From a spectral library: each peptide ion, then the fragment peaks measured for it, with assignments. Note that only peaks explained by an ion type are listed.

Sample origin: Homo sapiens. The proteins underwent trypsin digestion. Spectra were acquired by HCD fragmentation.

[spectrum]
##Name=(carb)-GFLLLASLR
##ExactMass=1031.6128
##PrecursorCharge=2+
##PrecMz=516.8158
Ion m/z              RelativeIntensity    assignment
==============================================================
101.04               1                    b1
120.08               96                   imm F
158.09               3                    y1-NH3
173.13               3                    internal-SL-CO
175.12               18                   y1
185.13               1                    internal-LA
199.18               8                    internal-LL-CO
201.12               4                    internal-SL
220.11               6                    a2
227.18               6                    internal-LL
233.16               3                    internal-FL-CO
248.10               92                   b2
254.15               2                    internal-LAS-H2O
261.16               3                    internal-FL
271.18               4                    y2-NH3
272.16               1                    internal-LAS
288.20               5                    y2
333.19               18                   a3
358.21               4                    y3-NH3
361.19               71                   b3
375.24               21                   y3
385.25               1                    internal-LLAS
428.26               2                    y4-H2O
429.25               3                    y4-NH3
446.27               55                   y4
474.27               18                   b4
541.35               2                    y5-H2O
542.33               3                    y5-NH3
559.36               100                  y5
587.35               2                    b5
654.43               1                    y6-H2O
655.42               2                    y6-NH3
672.44               85                   y6
785.52               23                   y7
Estimated probability: 0.99

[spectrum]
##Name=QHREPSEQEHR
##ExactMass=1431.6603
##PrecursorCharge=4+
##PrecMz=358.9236
Ion m/z              RelativeIntensity    assignment
==============================================================
101.07               22                   a1
102.06               47                   imm E
110.07               33                   imm H
112.09               11                   imm R-NH3
156.59               30                   y2++
175.12               56                   y1
203.10               10                   b3-NH3++
212.11               12                   y3-H2O++
249.10               23                   b2-NH3
267.13               21                   b4-H2O++
267.62               31                   b4-NH3++
276.14               8                    b4++
276.63               17                   y4-NH3++
286.15               6                    internal-RE
294.17               7                    y2-H2O
294.81               9                    y7+++
312.18               73                   y2
315.66               6                    b5-H2O++
316.15               13                   b5-NH3++
340.66               6                    y5-H2O++
354.42               100                  precursor-H2O++++
354.67               74                   precursor-NH3++++
354.92               28                   precursor-NH3++++ iso1
389.85               11                   y9+++
393.18               12                   y6++
405.20               17                   b3-NH3
420.19               7                    b10+++
423.21               10                   y3-H2O
423.70               36                   b7-H2O++
424.18               13                   b7-NH3++
432.70               21                   b7++
435.54               20                   y10+++
441.22               37                   y3
441.71               27                   y7++
487.72               17                   b8-H2O++
488.22               7                    b8-NH3++
497.22               6                    y8-H2O++
534.24               27                   b4-NH3
552.25               20                   y4-NH3
569.28               18                   y4
698.32               10                   y5
785.35               17                   y6
847.37               8                    b7-NH3
Estimated probability: 0.99